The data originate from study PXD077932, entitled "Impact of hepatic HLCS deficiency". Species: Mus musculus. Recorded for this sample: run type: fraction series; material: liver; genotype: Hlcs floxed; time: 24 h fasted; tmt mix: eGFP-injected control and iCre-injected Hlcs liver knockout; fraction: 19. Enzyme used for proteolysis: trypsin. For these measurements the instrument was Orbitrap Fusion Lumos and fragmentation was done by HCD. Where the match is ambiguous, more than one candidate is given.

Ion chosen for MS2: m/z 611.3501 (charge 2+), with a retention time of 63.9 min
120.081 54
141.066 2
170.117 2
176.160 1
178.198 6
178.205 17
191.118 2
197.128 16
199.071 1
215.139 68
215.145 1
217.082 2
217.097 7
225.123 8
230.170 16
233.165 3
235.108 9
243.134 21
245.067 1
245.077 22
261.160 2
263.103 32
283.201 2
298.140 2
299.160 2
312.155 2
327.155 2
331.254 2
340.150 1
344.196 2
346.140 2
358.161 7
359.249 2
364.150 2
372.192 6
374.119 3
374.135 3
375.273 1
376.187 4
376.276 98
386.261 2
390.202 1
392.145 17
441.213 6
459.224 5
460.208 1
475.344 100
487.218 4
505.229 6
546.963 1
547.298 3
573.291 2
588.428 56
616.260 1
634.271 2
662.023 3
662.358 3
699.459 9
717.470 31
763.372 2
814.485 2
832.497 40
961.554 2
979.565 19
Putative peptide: ELFDELVK(tmt)
Estimated probability: 99%
PTMs: a TMT 6/10/11-plex tag on K8; Chemical formula: C54[13C]4H93N10[15N]O17; Calculated mass: 1220.6855 Da; Error: +0.1 ppm; Matched intensity: 86%; From protein: Adenosine kinase (Adk, P55264); Position in protein: 63-70; Order taken from the database: E1-L2
Fragment annotation: 475.344: y2, 376.276: y1, 215.139: a2, 588.428: y3, 120.081: imm. F, 832.497: y5, 263.103: FD internal, 717.470: y4, 245.077: DE internal, 243.134: b2, 979.565: y6, 392.145: FDE internal, 230.170: intact tag, 699.459: y4-18, 235.108: FD-28 internal, 225.123: b2-18, 358.161: DEL internal, 372.192: b3-18, 505.229: b4, 487.218: b4-18, 376.187: LFD internal, 233.165: LF-28 internal, 374.135: FDE-18 internal, 217.082: DE-28 internal, 814.485: y5-18, 359.249: y1-17, 634.271: b5, 261.160: LF internal, 961.554: y6-18, 340.150: DEL-18 internal, 616.260: b5-18, 390.202: b3